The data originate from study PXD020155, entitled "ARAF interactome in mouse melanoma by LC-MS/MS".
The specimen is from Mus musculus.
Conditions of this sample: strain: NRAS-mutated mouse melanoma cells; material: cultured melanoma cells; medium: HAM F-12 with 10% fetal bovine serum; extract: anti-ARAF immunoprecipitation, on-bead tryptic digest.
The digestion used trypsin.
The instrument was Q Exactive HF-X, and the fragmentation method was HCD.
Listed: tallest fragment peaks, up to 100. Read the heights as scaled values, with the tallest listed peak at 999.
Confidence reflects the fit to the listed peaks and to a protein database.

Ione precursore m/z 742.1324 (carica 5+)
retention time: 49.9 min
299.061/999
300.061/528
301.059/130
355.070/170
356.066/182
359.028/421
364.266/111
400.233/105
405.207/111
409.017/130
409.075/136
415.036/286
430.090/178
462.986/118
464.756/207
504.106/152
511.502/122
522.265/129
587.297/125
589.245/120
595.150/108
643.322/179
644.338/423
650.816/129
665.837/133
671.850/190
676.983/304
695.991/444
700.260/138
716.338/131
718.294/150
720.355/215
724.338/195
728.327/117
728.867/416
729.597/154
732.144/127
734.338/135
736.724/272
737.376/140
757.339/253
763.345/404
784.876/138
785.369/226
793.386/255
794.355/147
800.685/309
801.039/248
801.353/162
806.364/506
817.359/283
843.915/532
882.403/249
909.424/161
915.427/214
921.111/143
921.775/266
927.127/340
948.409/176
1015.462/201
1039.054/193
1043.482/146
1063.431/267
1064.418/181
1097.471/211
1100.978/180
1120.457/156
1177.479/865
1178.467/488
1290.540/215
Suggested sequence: TDEDRTVMDGGLESDGPNMTENGLEDESRPQRR
Confidence: 0.99
Modified residues: none; Chemical formula: C145H236N48O62S2; Theoretical neutral mass: 3705.6231 Da; Mass error: +0.7 ppm; Source protein: FMR1 autosomal homolog 2 (Fxr2, A0A991EKZ2); Species: Mus musculus; Order not fixed by the main ion series: T1-T6, P17-N18, L24-E25, S28-R33
Annotated peaks: b11 at 1177.479, y14^2+ at 843.915, y21^3+ at 806.364, y18^3+ at 695.991, y12^2+ at 728.867, y20^3+ at 763.345, y17^3+ at 676.983, b7 at 817.359, b9 at 1063.431, y13^2+ at 793.386, y12-NH3^2+ at 720.355, b12 at 1290.540, y7^2+ at 464.756, y11^2+ at 671.850, y10^2+ at 643.322, b8 at 948.409, y15^2+ at 909.424, b10 at 1120.457, b6 at 718.294, y18^2+ at 1043.482, y13-NH3^2+ at 784.876, y19^3+ at 734.338, y8^2+ at 522.265, b11^2+ at 589.245, y6^2+ at 400.233